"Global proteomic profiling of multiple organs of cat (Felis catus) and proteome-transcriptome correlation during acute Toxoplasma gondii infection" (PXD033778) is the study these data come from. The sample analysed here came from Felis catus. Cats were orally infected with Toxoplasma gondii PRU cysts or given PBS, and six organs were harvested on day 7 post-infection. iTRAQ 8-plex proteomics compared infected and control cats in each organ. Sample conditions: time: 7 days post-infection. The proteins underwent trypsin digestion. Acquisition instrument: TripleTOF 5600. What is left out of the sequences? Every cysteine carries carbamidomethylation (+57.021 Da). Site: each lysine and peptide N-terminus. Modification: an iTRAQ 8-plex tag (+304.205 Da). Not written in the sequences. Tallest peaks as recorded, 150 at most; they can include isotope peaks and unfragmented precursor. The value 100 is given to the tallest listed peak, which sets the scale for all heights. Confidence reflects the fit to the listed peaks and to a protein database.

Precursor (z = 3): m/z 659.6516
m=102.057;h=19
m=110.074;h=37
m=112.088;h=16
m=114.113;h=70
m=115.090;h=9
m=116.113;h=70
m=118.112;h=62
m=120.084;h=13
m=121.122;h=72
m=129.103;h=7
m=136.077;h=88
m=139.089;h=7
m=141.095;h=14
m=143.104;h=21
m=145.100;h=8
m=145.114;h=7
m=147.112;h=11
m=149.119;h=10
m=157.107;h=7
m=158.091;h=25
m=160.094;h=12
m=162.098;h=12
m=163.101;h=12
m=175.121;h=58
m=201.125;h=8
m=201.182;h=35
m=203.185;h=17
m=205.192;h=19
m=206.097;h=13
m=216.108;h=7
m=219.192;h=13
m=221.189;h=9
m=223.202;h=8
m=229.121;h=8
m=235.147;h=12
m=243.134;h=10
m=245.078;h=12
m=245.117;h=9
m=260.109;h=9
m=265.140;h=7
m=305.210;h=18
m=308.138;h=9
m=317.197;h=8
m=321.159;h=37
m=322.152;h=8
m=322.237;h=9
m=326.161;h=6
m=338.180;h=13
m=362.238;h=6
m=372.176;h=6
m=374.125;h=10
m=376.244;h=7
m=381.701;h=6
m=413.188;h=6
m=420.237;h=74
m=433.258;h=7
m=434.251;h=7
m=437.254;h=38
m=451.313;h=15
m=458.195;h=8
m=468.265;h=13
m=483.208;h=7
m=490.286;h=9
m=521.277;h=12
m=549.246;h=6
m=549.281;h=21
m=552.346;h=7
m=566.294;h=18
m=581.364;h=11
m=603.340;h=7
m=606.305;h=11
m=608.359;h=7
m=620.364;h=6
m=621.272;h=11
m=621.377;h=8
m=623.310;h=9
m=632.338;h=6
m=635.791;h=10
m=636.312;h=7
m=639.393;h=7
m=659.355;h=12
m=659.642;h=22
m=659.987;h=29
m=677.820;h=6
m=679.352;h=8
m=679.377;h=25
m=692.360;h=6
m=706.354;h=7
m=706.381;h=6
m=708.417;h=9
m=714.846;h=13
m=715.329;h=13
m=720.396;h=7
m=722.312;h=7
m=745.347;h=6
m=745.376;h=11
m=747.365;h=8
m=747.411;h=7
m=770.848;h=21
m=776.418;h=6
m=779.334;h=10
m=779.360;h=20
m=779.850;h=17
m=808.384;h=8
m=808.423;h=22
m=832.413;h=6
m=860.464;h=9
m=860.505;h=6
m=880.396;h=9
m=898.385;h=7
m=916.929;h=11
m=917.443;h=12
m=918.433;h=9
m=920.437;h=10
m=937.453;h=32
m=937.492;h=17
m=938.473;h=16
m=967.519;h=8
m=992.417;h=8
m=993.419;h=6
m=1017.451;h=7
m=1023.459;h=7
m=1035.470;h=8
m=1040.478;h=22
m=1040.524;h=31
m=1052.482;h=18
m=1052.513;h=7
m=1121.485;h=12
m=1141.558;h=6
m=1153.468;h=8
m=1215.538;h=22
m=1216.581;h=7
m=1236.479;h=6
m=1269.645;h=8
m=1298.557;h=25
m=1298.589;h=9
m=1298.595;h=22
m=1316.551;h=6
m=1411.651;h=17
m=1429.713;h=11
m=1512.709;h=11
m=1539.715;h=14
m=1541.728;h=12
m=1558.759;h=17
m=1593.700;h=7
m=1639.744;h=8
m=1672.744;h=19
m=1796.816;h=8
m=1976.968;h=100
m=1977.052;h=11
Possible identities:
- DEGRYDEEIEVYR, 0.99
Modifications: only the fixed ones; Molecular formula: C78[13C]7H129N22[15N]O31; Calculated monoisotopic mass: 1975.9430 Da; Backbone bonds with an ion: 12 of 12; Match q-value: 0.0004; Source protein: Transmembrane protein 201 (TMEM201, A0ABI8ALT9); Protein positions: 142-154; Protein's organism: Felis catus; Order not fixed by the main ion series: none
Assignments:
* 112.088 = imm. R-NH3
* 114.113 = tag reporter
* 116.113 = tag reporter
* 118.112 = tag reporter
* 121.122 = tag reporter
* 136.077 = imm. Y
* 157.107 = y1-H2O
* 158.091 = y1-NH3
* 175.121 = y1
* 243.134 = internal EI
* 245.078 = internal DE
* 305.210 = intact tag
* 321.159 = y2-NH3
* 338.180 = y2
* 372.176 = internal EEI
* 381.701 = b4^2
* 420.237 = b1
* 437.254 = y3
* 521.277 = a2
* 549.281 = b2
* 566.294 = y4
* 606.305 = b3
* 677.820 = y10-NH3^2
* 679.377 = y5
* 714.846 = y11^2
* 745.376 = b4-NH3
* 770.848 = b10^2
* 779.360 = y12^2
* 808.423 = y6
* 920.437 = y7-NH3
* 937.453 = y7
* 1023.459 = b6-NH3
* 1035.470 = y8-NH3
* 1040.478 = b6
* 1052.482 = y8
* 1215.538 = y9
* 1298.589 = b8
* 1411.651 = b9
* 1539.715 = y12-H2O
* 1639.744 = b11